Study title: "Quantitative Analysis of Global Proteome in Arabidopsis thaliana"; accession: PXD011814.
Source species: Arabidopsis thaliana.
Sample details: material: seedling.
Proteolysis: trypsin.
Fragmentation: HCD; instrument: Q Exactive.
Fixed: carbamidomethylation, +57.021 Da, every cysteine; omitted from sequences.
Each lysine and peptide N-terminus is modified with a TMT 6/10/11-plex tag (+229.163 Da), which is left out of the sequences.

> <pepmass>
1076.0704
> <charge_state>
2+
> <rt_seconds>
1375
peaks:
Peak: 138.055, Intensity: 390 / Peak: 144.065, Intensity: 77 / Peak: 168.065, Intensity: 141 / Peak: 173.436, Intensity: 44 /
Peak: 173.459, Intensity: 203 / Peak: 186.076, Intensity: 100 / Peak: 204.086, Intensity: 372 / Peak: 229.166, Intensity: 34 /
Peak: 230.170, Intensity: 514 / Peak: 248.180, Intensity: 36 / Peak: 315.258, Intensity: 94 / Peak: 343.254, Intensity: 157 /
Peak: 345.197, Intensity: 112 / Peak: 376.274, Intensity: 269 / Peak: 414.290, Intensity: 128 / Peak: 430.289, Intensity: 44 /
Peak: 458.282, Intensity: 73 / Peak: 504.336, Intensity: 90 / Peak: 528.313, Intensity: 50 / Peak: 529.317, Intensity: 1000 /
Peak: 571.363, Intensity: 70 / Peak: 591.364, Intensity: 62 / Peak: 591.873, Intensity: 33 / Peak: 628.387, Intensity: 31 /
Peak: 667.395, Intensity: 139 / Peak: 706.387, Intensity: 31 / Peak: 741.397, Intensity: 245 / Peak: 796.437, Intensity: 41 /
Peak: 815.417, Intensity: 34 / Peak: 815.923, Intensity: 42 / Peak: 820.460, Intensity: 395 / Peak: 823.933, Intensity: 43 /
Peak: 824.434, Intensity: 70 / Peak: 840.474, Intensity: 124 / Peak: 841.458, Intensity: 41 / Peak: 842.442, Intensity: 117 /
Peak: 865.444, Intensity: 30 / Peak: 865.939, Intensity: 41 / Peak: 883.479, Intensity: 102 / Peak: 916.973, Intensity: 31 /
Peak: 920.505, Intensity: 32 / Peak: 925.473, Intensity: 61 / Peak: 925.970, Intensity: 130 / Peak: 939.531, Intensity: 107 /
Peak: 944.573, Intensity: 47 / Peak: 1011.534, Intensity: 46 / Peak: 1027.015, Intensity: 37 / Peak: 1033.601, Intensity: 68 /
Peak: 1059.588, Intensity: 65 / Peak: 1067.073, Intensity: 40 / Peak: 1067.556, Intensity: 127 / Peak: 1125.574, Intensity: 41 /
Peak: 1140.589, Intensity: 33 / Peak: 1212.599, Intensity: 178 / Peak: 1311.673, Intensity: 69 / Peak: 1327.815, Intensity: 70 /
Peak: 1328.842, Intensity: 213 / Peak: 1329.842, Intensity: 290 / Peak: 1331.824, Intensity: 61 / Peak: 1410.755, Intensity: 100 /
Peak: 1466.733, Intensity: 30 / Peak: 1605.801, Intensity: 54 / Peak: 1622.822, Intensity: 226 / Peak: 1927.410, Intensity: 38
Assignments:
376.274,y1 +K
504.336,y2 +Q
667.395,y3 +Y
796.437,y4 +E
883.479,y5 +S
1011.534,y6 +Q
1125.574,y7 +N
1212.599,y8 +S
1311.673,y9 +V
1410.755,y10 +V
1622.822,y12 +PD
343.254,b1 +L
414.290,b2 +A
529.317,b3 +D
741.397,b5 +PD
840.474,b6 +V
939.531,b7 +V
1140.589,b9 +SN
1605.801,y12-NH3
1466.733,b12-H2O
315.258,a1
1067.073,precursor-H2O++
1067.556,precursor-NH3++
230.170,cleaved tag
Putative IDs:
1) LADPDVVSNQSEYQK, probability 99%
Monoisotopic mass: 2150.1261 Da; Error: +0.1 ppm; Matched intensity: 51%; Neutral mass: 2150.126 Da; Order not shown by the fragments: P4-D5